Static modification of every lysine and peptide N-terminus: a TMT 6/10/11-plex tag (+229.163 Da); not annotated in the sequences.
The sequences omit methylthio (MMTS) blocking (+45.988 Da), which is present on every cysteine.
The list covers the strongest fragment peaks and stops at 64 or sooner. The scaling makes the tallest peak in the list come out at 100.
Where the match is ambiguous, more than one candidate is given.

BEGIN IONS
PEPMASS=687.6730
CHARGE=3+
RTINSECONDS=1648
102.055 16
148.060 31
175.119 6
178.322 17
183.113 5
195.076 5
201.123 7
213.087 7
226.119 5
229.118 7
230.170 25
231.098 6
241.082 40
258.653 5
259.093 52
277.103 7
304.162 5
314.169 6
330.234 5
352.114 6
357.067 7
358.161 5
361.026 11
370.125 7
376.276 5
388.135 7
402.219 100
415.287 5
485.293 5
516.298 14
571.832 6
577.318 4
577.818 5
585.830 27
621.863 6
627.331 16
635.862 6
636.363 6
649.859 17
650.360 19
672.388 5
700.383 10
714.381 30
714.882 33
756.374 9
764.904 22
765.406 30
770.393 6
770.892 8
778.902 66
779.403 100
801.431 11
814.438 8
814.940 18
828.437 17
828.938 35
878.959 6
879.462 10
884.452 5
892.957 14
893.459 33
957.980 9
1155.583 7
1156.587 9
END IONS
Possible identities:
  GN[+0.9840]PQEGKQEEVEEE | confident, 98%
Modifications: deamidation on N2
Elemental formula: C80[13C]8H139N19[15N]2O35
Calculated monoisotopic mass: 2059.9952 Da
Mass error: +1.0 ppm
Explained intensity: 60%
Backbone bonds with an ion: 10 of 13
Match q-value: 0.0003
Stretches of unproven order: G1-N2, P3-Q4, G6-K7
Labelled peaks: 102.06 imm(E), 148.06 y1, 230.17 whole tag, 259.09 y2-H2O, 277.10 y2, 358.16 internal-EEV, 388.14 y3-H2O, 402.22 b2, 577.32 b7-NH3++, 577.82 b7-NH3++ isotope, 585.83 b7++, 627.33 b4, 649.86 b8++, 650.36 b8++ isotope, 672.39 internal-QEGK, 714.38 b9++, 714.88 b9++ isotope, 756.37 b5, 770.39 b10-NH3++, 770.89 b10-NH3++ isotope, 778.90 b10++, 779.40 b10++ isotope, 828.44 b11++, 884.45 b12-NH3++, 892.96 b12++

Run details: This one is from Mus musculus. Conditions of this sample: strain: C57BL/6J; material: quadriceps muscle; extract: TiO2 phosphopeptide enrichment (acetyl-lysine flow-through); sex: male; mixed groups: young, aged, aged + Corylin, pooled reference. The peptides result from digestion with trypsin. MS/MS acquired on Orbitrap Fusion Lumos.